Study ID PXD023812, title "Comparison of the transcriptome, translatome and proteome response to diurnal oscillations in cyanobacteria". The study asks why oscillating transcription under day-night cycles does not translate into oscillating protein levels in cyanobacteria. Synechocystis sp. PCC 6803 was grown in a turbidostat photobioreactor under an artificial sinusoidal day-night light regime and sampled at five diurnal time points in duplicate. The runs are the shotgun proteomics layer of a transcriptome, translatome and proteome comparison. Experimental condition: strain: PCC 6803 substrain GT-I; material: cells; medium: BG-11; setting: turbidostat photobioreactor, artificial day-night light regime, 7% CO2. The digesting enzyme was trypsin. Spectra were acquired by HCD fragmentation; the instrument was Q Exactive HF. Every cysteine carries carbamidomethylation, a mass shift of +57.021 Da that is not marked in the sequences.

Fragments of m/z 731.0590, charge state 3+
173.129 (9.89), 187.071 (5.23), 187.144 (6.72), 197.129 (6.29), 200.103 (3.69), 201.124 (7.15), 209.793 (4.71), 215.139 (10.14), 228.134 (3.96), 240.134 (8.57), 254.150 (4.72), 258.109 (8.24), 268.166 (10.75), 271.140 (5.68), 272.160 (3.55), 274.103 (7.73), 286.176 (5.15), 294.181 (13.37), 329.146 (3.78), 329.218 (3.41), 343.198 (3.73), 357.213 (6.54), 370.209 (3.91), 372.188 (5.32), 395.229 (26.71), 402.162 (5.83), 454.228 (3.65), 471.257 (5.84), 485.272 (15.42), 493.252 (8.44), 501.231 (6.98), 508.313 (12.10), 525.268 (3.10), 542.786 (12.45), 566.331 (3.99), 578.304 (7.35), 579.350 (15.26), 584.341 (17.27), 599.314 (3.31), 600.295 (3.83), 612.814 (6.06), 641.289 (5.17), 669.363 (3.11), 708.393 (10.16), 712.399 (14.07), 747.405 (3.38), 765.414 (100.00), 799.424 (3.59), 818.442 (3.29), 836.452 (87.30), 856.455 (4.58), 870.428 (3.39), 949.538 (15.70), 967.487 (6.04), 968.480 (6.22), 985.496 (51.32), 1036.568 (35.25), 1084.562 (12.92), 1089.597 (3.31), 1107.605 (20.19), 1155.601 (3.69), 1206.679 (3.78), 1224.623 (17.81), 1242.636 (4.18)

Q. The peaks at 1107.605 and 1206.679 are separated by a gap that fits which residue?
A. The distance between the peaks is 99.074, which fits the residue mass of valine (V), 99.068.

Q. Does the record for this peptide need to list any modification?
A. No.

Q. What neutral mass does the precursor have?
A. 2190.155 Da; that is (m/z − 1.00728) times 3.

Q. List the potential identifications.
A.
#1 ITAAQVQSGEVASLAGEALTFK: high

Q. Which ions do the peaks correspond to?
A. 173.129 [int SL-CO], 187.071 [int GE], 187.144 [a2], 197.129 [b2-H2O], 200.103 [int AQ], 201.124 [int SL], 215.139 [b2], 228.134 [int QV], 254.150 [int ASL-H2O], 258.109 [int AGE], 268.166 [b3-H2O], 271.140 [int AAQ], 272.160 [int ASL], 274.103 [int SGE], 286.176 [b3], 294.181 [y2], 329.146 [int AGEA], 329.218 [a4], 343.198 [int ASLA], 357.213 [b4], 370.209 [int AAQV], 372.188 [int TAAQ], 395.229 [y3], 402.162 [int QSGE], 485.272 [b5], 508.313 [y4], 566.331 [b6-H2O], 579.350 [y5], 584.341 [b6], 708.393 [y6], 712.399 [b7], 747.405 [y7-H2O], 765.414 [y7], 799.424 [b8], 818.442 [y8-H2O], 836.452 [y8], 856.455 [b9], 949.538 [y9], 967.487 [b10-H2O], 985.496 [b10], 1036.568 [y10], 1084.562 [b11], 1089.597 [y11-H2O], 1107.605 [y11], 1155.601 [b12], 1206.679 [y12], 1224.623 [b13-H2O], 1242.636 [b13]

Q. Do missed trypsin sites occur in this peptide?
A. None.

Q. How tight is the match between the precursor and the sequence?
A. The mass error is +0.9 ppm, as the calculated m/z is 731.0583.

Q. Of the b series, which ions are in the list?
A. b2, b3, b4, b5, b6, b7, b8, b9, b10, b11, b12 and b13.

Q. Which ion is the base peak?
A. You are looking at y7 at m/z 765.414, which corresponds to the last 7 residues (GEALTFK), charge 1+.